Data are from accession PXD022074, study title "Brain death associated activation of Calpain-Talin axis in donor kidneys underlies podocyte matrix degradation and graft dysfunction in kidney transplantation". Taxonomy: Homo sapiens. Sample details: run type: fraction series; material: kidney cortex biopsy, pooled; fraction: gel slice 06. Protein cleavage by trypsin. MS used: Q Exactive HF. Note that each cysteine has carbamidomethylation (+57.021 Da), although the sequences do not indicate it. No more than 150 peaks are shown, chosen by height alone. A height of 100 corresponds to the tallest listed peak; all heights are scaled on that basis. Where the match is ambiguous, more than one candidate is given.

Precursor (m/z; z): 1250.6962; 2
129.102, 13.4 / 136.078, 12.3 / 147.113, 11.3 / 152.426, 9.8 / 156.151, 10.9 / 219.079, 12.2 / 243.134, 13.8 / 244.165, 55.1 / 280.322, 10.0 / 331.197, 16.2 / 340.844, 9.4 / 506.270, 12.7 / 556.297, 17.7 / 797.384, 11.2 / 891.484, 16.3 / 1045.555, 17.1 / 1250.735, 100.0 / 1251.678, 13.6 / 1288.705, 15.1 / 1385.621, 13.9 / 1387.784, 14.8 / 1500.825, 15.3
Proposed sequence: EIGLVSACGIIVGNIIGSGIFVSPK - 90%
Molecular formula: C113H190N28O33S | Error: +0.3 ppm | Protein's organism: Homo sapiens | Precursor neutral mass: 2499.378 Da | Order not shown by the fragments: E1-I2, G3-I11, G13-I16, G17-V22
Explained peaks: 244.165 -> y2 | 891.484 -> y9 | 331.197 -> y3 | 1288.705 -> y13 | 1387.784 -> y14 | 243.134 -> b2 | 129.102 -> y1-H2O | 147.113 -> y1